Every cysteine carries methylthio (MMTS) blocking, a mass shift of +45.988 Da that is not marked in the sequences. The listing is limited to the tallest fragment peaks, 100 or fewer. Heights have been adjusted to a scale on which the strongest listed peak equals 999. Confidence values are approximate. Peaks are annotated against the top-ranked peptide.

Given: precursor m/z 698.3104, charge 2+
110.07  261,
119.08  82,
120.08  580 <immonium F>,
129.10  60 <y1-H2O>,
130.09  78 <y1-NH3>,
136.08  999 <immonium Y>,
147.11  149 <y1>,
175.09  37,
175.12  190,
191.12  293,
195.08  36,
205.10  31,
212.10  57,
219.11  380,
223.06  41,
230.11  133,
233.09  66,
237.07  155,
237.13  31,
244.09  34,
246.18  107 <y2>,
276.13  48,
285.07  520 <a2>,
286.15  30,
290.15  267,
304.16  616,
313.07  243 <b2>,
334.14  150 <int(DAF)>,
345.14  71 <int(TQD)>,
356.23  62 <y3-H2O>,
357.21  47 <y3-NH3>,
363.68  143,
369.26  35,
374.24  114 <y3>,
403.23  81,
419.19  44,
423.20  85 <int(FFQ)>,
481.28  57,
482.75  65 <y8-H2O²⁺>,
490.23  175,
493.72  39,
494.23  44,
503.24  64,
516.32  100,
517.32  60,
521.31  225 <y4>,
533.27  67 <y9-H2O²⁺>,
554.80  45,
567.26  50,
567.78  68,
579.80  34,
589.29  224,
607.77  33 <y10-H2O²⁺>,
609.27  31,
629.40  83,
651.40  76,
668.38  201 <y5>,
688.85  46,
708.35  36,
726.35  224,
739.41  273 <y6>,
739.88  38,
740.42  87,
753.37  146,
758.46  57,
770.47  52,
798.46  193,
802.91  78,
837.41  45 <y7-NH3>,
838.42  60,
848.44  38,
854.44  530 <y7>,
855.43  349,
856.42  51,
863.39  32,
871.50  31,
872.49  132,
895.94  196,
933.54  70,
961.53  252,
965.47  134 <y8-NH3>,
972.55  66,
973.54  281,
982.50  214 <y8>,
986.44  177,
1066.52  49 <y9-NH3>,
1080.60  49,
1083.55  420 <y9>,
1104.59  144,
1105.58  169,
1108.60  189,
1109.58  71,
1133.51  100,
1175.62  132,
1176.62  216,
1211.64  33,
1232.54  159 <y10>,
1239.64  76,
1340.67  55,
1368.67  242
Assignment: YCTQDAFFQVK
How sure: 99%
PTMs: only the fixed ones | Share of listed intensity explained: 40% | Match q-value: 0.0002 | Protein: Delta(3,5)-Delta(2,4)-dienoyl-CoA isomerase, mitochondrial (Ech1, Q62651)
Probable co-eluting peptide: VLRPGGAFYFMEHVADER [z=3] - 175.12 -> y1, 304.16 -> y2, 369.26 -> b3, 490.23 -> y4, 589.29 -> y5, 651.40 -> b7, 726.35 -> y6, 798.46 -> b8, 961.53 -> b9, 986.44 -> y8, 1108.60 -> b10, 1133.51 -> y9, 1239.64 -> b11, 1368.67 -> b12

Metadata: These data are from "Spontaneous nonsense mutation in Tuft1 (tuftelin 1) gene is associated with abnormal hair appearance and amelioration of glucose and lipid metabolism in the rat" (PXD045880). Sample: Rattus norvegicus. Sample conditions: strain: BXH6 recombinant inbred; material: liver; genotype: wild type. enzyme=trypsin. Instrument used: Orbitrap Exploris 480. Fragmentation used: HCD.